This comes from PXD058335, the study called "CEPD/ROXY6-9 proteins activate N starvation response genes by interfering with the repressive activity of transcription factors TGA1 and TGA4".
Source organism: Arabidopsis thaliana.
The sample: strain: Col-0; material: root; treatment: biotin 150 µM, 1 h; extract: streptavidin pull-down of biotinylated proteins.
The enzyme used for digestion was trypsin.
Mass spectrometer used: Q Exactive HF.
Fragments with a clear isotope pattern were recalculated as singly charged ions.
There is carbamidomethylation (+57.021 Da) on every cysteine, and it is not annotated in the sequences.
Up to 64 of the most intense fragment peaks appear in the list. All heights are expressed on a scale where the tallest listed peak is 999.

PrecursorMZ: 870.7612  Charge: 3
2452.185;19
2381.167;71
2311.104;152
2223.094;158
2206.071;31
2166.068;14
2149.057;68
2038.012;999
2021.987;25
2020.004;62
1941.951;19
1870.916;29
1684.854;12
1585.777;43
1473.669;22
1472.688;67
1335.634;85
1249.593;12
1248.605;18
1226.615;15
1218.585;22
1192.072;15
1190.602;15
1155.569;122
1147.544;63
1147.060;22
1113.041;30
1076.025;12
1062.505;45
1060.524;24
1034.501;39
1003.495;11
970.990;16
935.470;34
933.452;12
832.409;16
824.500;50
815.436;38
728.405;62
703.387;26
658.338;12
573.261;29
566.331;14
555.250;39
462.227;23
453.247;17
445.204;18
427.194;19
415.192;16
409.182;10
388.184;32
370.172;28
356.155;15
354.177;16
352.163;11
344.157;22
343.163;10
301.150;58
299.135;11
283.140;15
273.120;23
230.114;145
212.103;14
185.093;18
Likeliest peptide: SAAASGQPAGQVLHSTSGGMSPQVQTR
Chance of being right: 99%
Modifications: none
Monoisotopic mass: 2609.2616 Da
Mass error: +0.1 ppm
Bond coverage: 19 of 26
Observed mass: 2609.262 Da
Residues the ladder does not order: S1-A2, G10-Q11, G19-M20, P22-T26
Fragment annotation:
internal SP: 185.093
b3-H2O+: 212.103
b3+: 230.114
internal SGQ: 273.120
b4-H2O+: 283.140
b4+: 301.150
internal ASGQ: 344.157
internal GQPA: 354.177
b5-H2O+: 370.172
b5+: 388.184
b6-H2O+: 427.194
b6+: 445.204
internal PQVQ: 453.247
b7-H2O+: 555.250
internal PAGQVL: 566.331
b7+: 573.261
y6+: 728.405
y7+: 815.436
y18++: 935.470
y19++: 970.990
y9+: 1003.495
y10+: 1060.524
y23-NH3++: 1147.060
y11+: 1147.544
y23++: 1155.569
b26++: 1218.585
y25++: 1226.615
y12+: 1248.605
y13+: 1335.634
y14+: 1472.688
y15+: 1585.777
y16+: 1684.854
y20-H2O+: 2020.004
y20+: 2038.012
y21-NH3+: 2149.057
y21+: 2166.068
y22-NH3+: 2206.071
y22+: 2223.094
y24+: 2381.167
y25+: 2452.185